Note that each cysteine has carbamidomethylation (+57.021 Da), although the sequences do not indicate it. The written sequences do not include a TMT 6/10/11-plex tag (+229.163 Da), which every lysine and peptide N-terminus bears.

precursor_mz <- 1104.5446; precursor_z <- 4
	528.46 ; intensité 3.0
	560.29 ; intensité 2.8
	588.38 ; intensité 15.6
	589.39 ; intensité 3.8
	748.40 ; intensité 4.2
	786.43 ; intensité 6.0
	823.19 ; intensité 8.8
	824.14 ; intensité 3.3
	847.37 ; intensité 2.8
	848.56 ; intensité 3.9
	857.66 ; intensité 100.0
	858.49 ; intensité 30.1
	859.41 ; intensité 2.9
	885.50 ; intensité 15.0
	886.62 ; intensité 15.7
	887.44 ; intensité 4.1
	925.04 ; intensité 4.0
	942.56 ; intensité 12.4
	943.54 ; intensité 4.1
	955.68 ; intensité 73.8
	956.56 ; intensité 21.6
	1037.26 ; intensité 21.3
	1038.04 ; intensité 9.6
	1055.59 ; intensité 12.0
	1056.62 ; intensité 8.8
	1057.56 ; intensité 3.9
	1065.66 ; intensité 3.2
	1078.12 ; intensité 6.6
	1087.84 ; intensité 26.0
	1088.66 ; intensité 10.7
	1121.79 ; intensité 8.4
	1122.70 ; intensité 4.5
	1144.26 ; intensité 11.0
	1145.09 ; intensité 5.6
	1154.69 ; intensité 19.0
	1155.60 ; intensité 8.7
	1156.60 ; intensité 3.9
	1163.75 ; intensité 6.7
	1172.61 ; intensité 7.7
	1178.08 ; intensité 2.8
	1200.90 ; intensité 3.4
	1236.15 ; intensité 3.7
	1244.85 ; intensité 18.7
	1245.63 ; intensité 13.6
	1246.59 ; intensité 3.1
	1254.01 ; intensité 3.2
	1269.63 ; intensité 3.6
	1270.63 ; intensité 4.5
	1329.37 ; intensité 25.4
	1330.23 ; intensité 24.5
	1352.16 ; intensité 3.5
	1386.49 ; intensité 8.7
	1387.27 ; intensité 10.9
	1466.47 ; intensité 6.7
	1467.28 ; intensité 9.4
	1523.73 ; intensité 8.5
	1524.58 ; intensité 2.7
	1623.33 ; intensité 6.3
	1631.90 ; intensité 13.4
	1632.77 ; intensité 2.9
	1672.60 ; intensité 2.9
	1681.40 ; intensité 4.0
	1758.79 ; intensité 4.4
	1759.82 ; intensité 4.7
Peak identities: 560.29 (a3), 588.38 (b3), 589.39 (b3 iso1), 748.40 (y5), 786.43 (b5), 823.19 (b13++), 847.37 (y6), 857.66 (y15++), 885.50 (b6), 886.62 (y23+++), 942.56 (b7), 943.54 (b7 iso1), 955.68 (y17++), 1037.26 (y18++), 1055.59 (b8), 1056.62 (b8 iso1), 1087.84 (y19++ or y28+++), 1121.79 (b18++), 1144.26 (y20++), 1154.69 (b9), 1155.60 (b9 iso1), 1200.90 (y21++), 1244.85 (b20-H2O++), 1269.63 (b10), 1329.37 (y23++), 1386.49 (y24++), 1466.47 (y25++), 1758.79 (b14), 1759.82 (b14 iso1)
Matches:
1) MNIPTVGIVDTNCNPCLITYPVPGNDDSPLAVHLYCR: secure
Modifications: only the fixed ones
Bonds covered: 18 of 36
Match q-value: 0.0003
Taxon: Homo sapiens
Order not fixed by the main ion series: M1-I3, P4-T5, T11-N12, P15-C16, P21-V22, P23-A31, H33-R37

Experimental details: Sampled organism(s): Homo sapiens. Enzyme used for proteolysis: trypsin. Instrument: Orbitrap Fusion Lumos, CID. Fragment tolerance: 0.5 m/z.